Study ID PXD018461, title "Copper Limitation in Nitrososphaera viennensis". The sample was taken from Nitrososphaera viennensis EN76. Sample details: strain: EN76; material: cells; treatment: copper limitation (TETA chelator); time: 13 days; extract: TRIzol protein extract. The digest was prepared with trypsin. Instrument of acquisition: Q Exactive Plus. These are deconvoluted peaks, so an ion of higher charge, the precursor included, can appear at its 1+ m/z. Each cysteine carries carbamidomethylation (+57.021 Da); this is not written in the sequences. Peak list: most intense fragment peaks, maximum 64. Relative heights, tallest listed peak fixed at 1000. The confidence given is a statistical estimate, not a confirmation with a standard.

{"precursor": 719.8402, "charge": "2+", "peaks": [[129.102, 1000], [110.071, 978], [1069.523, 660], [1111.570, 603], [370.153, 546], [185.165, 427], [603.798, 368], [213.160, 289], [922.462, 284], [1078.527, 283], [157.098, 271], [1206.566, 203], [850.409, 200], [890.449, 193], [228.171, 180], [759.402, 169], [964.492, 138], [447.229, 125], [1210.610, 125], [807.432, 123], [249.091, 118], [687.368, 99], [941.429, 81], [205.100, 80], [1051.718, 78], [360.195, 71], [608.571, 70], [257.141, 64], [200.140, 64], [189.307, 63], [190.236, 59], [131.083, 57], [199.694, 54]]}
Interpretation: TMHFDIDEFRK
Probability: 90%
PTMs: none
Molecular formula: C64H95N17O19S
Theoretical neutral mass: 1437.6711 Da
Mass error: -3.6 ppm
Intensity explained: 50%
Bonds covered: 4 of 10
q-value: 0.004
Source protein: 3-isopropylmalate dehydratase (leuD1, A0A060HHD4)
Neutral mass: 1437.666 Da
Stretches of unproven order: T1-M2, I6-K11
Fragment matches:
807.432 y6
922.462 y7
1069.523 y8
603.798 y9^2
370.153 b3
129.102 y1-H2O
205.100 a2
110.071 immonium H